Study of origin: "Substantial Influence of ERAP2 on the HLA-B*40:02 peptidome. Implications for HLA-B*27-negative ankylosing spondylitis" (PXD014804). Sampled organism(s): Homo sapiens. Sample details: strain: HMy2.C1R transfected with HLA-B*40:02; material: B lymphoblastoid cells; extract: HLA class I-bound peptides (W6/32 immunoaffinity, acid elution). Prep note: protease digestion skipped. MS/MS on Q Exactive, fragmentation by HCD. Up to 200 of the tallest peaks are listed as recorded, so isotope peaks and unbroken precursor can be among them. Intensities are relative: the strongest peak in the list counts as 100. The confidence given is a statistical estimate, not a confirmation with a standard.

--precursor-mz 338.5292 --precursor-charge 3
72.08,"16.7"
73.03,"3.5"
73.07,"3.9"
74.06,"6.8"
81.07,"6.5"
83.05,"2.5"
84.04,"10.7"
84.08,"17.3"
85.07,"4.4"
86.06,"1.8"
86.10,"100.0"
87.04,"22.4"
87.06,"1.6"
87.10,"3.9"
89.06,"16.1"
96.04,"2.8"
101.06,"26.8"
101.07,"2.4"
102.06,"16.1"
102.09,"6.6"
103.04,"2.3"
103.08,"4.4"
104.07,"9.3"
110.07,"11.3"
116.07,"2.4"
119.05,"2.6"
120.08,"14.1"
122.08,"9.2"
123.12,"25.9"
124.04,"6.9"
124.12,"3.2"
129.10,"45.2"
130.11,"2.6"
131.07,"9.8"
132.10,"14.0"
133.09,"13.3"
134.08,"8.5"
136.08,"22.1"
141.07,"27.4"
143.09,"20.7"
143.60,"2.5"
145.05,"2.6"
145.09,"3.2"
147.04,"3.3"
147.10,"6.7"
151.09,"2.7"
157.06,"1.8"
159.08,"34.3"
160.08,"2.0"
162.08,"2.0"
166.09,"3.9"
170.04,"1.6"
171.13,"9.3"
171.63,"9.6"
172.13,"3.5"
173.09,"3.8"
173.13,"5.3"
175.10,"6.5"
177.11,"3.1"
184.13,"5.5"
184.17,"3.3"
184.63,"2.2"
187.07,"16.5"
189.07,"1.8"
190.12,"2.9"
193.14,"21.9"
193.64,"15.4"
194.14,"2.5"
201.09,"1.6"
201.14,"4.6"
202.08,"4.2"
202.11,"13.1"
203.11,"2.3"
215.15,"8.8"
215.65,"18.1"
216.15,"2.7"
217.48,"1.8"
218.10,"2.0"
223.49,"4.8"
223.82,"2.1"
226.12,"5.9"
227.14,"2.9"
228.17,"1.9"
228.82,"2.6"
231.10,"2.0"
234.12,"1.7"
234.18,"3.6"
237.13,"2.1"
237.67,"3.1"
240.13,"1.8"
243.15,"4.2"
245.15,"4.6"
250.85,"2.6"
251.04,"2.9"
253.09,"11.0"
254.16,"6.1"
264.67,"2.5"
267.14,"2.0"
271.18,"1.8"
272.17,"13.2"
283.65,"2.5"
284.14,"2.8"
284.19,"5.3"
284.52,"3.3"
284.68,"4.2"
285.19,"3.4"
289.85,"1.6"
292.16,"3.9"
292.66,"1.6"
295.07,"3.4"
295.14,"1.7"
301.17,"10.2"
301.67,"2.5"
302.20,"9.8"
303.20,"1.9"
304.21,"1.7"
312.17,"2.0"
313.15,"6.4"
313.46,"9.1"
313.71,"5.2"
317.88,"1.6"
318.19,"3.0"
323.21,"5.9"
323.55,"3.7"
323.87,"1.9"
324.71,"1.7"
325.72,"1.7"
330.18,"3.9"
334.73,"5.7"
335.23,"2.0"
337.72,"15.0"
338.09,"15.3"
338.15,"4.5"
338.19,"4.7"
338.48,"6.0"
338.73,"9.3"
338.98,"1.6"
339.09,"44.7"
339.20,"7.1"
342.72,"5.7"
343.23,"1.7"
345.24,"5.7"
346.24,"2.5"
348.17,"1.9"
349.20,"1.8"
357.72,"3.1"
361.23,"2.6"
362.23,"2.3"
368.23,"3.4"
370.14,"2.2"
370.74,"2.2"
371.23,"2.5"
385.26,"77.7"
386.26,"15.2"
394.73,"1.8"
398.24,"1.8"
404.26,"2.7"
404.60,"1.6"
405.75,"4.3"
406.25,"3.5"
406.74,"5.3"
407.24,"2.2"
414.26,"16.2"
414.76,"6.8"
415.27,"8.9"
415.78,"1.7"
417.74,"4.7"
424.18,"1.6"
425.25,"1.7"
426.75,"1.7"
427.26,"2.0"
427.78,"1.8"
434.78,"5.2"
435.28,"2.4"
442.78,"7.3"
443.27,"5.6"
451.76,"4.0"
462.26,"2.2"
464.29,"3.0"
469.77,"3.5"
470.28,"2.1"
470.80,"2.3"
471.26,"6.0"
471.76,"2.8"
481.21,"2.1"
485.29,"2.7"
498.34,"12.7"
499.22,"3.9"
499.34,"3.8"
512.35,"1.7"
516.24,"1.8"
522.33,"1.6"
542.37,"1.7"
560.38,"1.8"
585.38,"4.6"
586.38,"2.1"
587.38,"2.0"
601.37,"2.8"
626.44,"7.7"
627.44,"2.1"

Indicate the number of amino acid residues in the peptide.
9 residues long.

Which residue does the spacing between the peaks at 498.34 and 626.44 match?
Measured gap 128.10 versus residue mass 128.09: a match to lysine (K).

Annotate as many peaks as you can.
84.04 [immonium E-H2O]; 84.08 [immonium K-NH3]; 86.10 [immonium L/I]; 87.06 [immonium N]; 87.10 [immonium L/I M+1]; 102.06 [immonium E]; 132.10 [y1]; 159.08 [a2]; 160.08 [a2 M+1]; 187.07 [b2]; 271.18 [y2-NH3]; 312.17 [int(SNK-H2O)]; 330.18 [int(SNK)]; 362.23 [y6-NH3^2+]; 368.23 [y3-NH3]; 370.14 [b4-H2O]; 370.74 [y6^2+]; 385.26 [y3]; 386.26 [y3 M+1]; 405.75 [y7-NH3^2+]; 406.25 [y7-NH3^2+ M+1]; 414.26 [y7^2+]; 414.76 [y7^2+ M+1]; 469.77 [y8-H2O^2+]; 470.28 [y8-H2O^2+ M+1]; 498.34 [y4]; 499.22 [b5-NH3]; 499.34 [y4 M+1]; 516.24 [b5]; 626.44 [y5]; 627.44 [y5 M+1]

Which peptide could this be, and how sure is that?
{"GESNKIPRL": "secure, 99%"}